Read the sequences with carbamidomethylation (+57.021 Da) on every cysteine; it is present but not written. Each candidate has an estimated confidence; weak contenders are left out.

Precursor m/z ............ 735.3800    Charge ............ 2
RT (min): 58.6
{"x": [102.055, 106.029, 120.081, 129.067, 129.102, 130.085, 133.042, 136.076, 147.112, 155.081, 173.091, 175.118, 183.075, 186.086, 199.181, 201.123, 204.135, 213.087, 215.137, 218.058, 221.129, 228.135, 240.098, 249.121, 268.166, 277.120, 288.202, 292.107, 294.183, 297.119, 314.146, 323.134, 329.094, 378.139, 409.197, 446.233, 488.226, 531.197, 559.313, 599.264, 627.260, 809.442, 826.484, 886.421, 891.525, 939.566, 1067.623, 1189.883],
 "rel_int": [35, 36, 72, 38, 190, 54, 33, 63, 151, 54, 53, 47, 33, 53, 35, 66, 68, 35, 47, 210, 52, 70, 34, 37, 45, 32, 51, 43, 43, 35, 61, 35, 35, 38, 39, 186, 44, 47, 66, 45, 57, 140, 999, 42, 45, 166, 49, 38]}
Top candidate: GCGQQIPGLINNAK - almost certain
Mods: only the fixed ones; Molecular formula: C61H104N20O20S; Mass error: -0.1 ppm; Intensity explained: 68%; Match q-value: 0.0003; Protein's organism: Saccharomyces cerevisiae; Neutral mass: 1468.745 Da; Order taken from the database: G1-C2, G3-Q4, P7-L9, N11-A13
Identified fragments: 147.112 y1+, 446.233 y4+, 559.313 y5+, 826.484 y8+, 939.566 y9+, 1067.623 y10+, 218.058 b2+, 531.197 b5+, 129.102 y1-H2O+, 130.085 y1-NH3+, 201.123 y2-NH3+, 809.442 y8-NH3+, 627.260 b6-NH3+, 155.081 PG internal, 186.086 GQ internal, 228.135 IN internal, 268.166 IPG internal, 314.146 GQQ internal, 133.042 imm. C(cam)

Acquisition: Sample organism: Saccharomyces cerevisiae. The proteins had been digested by trypsin. For these measurements the instrument was Q Exactive and fragmentation was done by HCD.